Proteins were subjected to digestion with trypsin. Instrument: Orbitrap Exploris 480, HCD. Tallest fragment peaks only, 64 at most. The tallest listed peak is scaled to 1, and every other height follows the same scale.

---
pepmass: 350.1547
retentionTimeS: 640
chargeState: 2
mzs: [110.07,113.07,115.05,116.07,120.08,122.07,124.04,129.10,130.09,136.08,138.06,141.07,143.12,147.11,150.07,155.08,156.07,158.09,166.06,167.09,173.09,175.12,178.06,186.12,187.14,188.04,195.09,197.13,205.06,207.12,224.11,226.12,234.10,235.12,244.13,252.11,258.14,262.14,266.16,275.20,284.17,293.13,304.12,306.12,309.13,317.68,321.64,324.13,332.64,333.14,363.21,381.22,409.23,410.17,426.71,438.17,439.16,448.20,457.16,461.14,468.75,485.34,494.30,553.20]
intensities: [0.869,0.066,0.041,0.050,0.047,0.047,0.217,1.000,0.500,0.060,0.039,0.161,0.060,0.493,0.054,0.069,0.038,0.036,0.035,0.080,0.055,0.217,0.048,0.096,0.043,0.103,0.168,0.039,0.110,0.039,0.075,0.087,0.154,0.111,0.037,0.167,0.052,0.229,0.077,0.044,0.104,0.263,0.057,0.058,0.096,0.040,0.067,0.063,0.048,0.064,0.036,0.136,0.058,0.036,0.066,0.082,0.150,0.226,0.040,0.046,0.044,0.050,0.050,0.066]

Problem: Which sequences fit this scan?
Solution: GGHGEDK, probability 99%

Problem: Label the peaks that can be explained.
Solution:
129.10,y1-H2O
110.07,Imm-H
130.09,y1-NH3
147.11,y1
293.13,y5 2+
262.14,y2
448.20,y4
195.09,internal GH
252.11,b3
234.10,b3-H2O
439.16,internal HGED
309.13,b4
438.17,b5
167.09,internal GH-CO
224.11,a3
321.64,y6 2+
553.20,b6
324.13,internal HGE
306.12,internal HGE-H2O
115.05,b2
244.13,y2-H2O
410.17,a5